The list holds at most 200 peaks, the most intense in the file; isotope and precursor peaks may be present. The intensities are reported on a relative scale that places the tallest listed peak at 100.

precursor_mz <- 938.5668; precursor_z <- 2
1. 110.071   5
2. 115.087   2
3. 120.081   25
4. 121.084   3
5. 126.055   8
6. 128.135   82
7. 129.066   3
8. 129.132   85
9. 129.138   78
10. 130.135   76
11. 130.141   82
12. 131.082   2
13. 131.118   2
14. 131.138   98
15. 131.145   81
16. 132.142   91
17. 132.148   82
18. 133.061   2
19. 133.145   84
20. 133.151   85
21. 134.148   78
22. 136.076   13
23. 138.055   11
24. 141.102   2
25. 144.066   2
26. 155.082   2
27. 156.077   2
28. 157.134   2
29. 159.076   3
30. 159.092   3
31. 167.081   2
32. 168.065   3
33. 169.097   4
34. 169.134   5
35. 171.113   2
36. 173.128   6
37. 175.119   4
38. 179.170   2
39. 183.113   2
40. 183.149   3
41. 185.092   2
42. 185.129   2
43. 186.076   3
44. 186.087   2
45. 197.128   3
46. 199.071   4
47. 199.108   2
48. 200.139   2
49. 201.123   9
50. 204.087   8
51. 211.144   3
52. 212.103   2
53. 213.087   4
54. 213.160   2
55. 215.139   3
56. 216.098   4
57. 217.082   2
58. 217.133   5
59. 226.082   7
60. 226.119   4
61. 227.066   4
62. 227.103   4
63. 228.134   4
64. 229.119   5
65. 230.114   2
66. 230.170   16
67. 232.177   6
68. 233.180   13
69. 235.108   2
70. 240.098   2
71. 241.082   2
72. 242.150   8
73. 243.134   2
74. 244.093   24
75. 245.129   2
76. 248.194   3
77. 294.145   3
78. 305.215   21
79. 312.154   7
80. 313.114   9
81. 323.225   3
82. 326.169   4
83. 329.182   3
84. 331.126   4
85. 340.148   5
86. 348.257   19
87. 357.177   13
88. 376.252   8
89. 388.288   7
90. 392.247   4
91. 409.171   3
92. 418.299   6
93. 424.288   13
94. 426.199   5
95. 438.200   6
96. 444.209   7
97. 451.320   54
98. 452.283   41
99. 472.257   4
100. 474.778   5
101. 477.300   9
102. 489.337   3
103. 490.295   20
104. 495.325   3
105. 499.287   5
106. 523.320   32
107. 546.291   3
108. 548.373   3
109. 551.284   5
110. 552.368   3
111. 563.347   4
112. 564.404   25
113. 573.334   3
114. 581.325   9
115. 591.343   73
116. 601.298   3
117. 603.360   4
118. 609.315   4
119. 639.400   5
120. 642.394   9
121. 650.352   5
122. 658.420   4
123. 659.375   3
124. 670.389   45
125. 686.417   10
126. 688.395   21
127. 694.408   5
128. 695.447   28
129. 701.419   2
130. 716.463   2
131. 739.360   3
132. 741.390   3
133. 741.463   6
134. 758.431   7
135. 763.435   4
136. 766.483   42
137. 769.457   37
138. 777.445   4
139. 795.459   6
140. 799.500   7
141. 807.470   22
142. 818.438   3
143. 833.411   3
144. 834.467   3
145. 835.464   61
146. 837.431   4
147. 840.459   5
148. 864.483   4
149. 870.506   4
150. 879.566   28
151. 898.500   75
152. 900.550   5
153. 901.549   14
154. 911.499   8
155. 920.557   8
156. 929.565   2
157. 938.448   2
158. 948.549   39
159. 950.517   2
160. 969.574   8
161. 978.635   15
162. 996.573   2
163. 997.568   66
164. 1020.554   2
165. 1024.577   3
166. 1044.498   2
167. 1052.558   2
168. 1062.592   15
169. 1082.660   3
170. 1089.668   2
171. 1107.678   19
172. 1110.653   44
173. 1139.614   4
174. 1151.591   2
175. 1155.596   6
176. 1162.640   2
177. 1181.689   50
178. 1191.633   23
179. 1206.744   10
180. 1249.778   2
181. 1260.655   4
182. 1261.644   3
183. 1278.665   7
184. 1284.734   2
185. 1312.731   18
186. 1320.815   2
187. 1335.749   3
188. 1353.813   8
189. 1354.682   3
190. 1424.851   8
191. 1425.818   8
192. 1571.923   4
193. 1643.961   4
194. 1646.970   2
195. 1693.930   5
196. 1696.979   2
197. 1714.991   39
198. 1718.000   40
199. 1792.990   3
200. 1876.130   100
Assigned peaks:
451.320 y1+
564.404 y2+
695.447 y3+
766.483 y4+
879.566 y5+
978.635 y6+
1107.678 y7+
1206.744 y8+
1353.813 y9+
1424.851 y10+
452.283 b1+
523.320 b2+
670.389 b3+
769.457 b4+
898.500 b5+
997.568 b6+
1110.653 b7+
1181.689 b8+
1312.731 b9+
1425.818 b10+
1089.668 y7-H2O+
424.288 a1+
495.325 a2+
642.394 a3+
741.463 a4+
870.506 a5+
969.574 a6+
1082.660 a7+
1284.734 a9+
929.565 precursor-H2O++
1876.130 precursor+
157.134 internal IA-CO
185.129 internal IA
201.123 internal VE-CO
213.160 internal VI
229.119 internal VE
120.081 imm F
305.215 tag ion
128.135 reporter ion
129.132 reporter ion
129.138 reporter ion
130.135 reporter ion
130.141 reporter ion
131.138 reporter ion
131.145 reporter ion
132.142 reporter ion
132.148 reporter ion
133.145 reporter ion
133.151 reporter ion
134.148 reporter ion
121.084 imm F M+1
Sequences that fit:
#1 [TMTpro]-FAFVEVIAMIK[TMTpro]	99%
PTMs: a TMTpro tag on the N-terminus and a TMTpro tag on K11
Formula: C78[13C]14H148N14[15N]4O20S
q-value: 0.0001
Organism: Rattus norvegicus
Residues the ladder does not order: none

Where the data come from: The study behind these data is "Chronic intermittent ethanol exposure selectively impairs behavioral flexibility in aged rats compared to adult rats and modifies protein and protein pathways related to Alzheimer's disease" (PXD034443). In terms of species, the sample is from Rattus norvegicus. Sample details: material: hippocampus; time: aged (70 weeks old at start); tmt mix: ethanol gavage and water gavage rats; fraction: 3. Peptides were produced with trypsin as the protease. The mass spectrometer used for acquisition was Q Exactive HF.